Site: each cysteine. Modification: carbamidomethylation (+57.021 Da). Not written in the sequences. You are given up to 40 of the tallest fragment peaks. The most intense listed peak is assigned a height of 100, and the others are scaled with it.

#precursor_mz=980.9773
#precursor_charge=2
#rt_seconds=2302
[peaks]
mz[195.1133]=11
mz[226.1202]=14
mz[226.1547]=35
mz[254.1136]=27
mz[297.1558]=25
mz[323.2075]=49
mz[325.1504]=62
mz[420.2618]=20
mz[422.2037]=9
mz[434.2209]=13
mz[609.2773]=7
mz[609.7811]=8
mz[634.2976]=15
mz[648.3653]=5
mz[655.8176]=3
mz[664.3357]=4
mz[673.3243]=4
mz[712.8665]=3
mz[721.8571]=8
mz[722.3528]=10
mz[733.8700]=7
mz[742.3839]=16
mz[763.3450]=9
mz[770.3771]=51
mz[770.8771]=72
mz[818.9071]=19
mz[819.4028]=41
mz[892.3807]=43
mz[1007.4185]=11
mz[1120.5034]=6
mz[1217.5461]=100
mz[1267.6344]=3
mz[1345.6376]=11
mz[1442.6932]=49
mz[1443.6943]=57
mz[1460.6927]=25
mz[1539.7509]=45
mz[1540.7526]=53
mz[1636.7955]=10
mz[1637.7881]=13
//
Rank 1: (-17.03)-QAAAPPPKPLDEEAEMQR
ID confidence: very high
Calculated mass: 1959.9360 Da | Bonds covered: 12 of 17 | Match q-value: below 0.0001 | From protein: Uncharacterized protein (LMXM_04_0050, E9AJY9) | Location: 275-292 | Precursor neutral mass: 1959.940 Da | Order not fixed by the main ion series: Q1-A3, A14-E15, M16-R18
Interpreted peaks:
m/z 434.22: y3
m/z 634.30: y5
m/z 763.35: y6
m/z 892.38: y7
m/z 1007.42: y8
m/z 1120.50: y9
m/z 1217.55: y10
m/z 609.28: y10²⁺
m/z 1345.64: y11
m/z 673.32: y11²⁺
m/z 1442.69: y12
m/z 721.86: y12²⁺
m/z 1539.75: y13
m/z 770.38: y13²⁺
m/z 1636.80: y14
m/z 818.91: y14²⁺
m/z 254.11: b3
m/z 325.15: b4
m/z 422.20: b5
m/z 664.34: b13²⁺
m/z 655.82: b13-NH3²⁺
m/z 226.12: a3
m/z 297.16: a4
m/z 195.11: internal PP
m/z 226.15: internal PK
m/z 323.21: internal PPK
m/z 420.26: internal PPPK
m/z 609.78: y10²⁺+i
m/z 722.35: y12²⁺+i
m/z 770.88: y13²⁺+i
m/z 1443.69: y12+i
m/z 1540.75: y13+i
m/z 1637.79: y14+i

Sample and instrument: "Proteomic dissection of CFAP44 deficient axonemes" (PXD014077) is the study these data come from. Material from Leishmania mexicana MHOM/GT/2001/U1103 was analysed. Recorded for this sample: strain: MHOM/GT/2001/U1103 Cas9 T7; material: flagellar skeletons (axonemes) of promastigotes; genotype: parental (Cas9 T7); extract: detergent- and salt-insoluble flagellar skeleton fraction. Proteins were digested with trypsin. Note that the data were acquired on Q Exactive with HCD fragmentation.